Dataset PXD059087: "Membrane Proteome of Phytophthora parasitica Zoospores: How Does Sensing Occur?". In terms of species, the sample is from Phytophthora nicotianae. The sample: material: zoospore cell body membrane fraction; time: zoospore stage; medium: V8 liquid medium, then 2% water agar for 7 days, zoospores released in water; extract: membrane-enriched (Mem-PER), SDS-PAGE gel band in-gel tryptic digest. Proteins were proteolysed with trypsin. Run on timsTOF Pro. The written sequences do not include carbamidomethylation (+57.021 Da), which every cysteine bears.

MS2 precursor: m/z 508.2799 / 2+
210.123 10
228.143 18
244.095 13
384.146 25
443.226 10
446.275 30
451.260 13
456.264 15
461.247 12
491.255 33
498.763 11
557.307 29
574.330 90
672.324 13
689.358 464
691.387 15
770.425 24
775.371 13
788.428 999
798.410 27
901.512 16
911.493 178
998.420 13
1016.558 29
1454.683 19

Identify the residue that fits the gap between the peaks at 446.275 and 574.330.
The separation is 128.055, consistent with glutamine (Q) at residue mass 128.059.

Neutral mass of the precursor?
That works out to 1014.545 Da: (m/z − 1.00728) × 2.

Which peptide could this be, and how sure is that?
NIVDQSAIR - very strong

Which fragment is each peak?
- 210.12: b2-H2O
- 244.10: internal DQ
- 446.28: y4
- 451.26: y8 2+
- 557.31: y5-NH3
- 574.33: y5
- 689.36: y6
- 788.43: y7
- 901.51: y8

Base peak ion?
m/z 788.428 corresponds to y7, i.e. the last 7 residues (VDQSAIR), charge 1+.

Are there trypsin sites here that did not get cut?
Zero.

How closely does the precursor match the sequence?
Calculated m/z: 508.2802; error: -0.6 ppm.

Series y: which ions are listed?
y4, y5, y6, y7 and y8.